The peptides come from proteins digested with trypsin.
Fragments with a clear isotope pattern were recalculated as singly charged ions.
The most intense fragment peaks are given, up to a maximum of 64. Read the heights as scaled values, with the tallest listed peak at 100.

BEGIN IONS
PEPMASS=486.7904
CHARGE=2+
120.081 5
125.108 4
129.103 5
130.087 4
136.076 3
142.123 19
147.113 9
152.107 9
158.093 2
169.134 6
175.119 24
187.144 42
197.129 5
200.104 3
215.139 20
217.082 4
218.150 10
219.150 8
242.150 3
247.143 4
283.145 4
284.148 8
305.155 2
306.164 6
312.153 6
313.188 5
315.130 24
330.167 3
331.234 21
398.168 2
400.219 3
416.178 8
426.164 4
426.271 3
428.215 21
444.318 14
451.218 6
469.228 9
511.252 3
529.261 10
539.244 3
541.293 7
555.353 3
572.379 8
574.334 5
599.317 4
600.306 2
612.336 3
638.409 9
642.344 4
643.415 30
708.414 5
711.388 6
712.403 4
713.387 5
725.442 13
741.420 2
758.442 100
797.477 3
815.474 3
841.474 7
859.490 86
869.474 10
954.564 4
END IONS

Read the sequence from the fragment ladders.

A neutral mass of 971.566 Da follows from the precursor at m/z 486.7904 with charge 2+.

Here is the y series, read from the C-terminus and starting from water plus a proton (19.018):
y1 147.113: +128.095 = K
y2 218.150: +71.037 = A
y3 331.234: +113.084 = L/I
y4 444.318: +113.084 = L/I
y5 572.379: +128.061 = Q
y6 643.415: +71.036 = A
y7 758.442: +115.027 = D
y8 859.490: +101.048 = T
MH+ exceeds the last y ion by 113.08, corresponding to L/I

b ladder as read from the N-terminus, with a proton (1.007) as the base:
b2 215.139: +214.132 = possibly L/I + T (order not shown)
b3 330.167: +115.028 = D
b5 529.261: +199.094 = possibly A + Q (order not shown)
b6 642.344: +113.083 = L/I
From the last b ion up to MH+ less water: 312.22 = possibly R + R

The spectrum is assigned to LTDAQILAK, calculated mass 971.565 Da. The masses do not tell L from I, so that choice is not read from the ladders.

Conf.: 0.99
Annotation:
y1 +K 147.11
y2 +A 218.15
y3 +L 331.23
y4 +I 444.32
y5 +Q 572.38
y6 +A 643.42
y7 +D 758.44
y8 +T 859.49
b2 +LT 215.14
b3 +D 330.17
b5 +AQ 529.26
b6 +I 642.34
y1-H2O 129.10
y1-NH3 130.09
y5-NH3 555.35
y7-NH3 741.42
y8-H2O 841.47
b2-H2O 197.13
b3-H2O 312.15
b5-H2O 511.25
a2 187.14
int(AQ) 200.10
int(TD) 217.08
int(QI) 242.15
int(AQI) 313.19
int(DAQ) 315.13
int(TDAQ) 416.18
int(AQIL) 426.27
int(DAQI) 428.22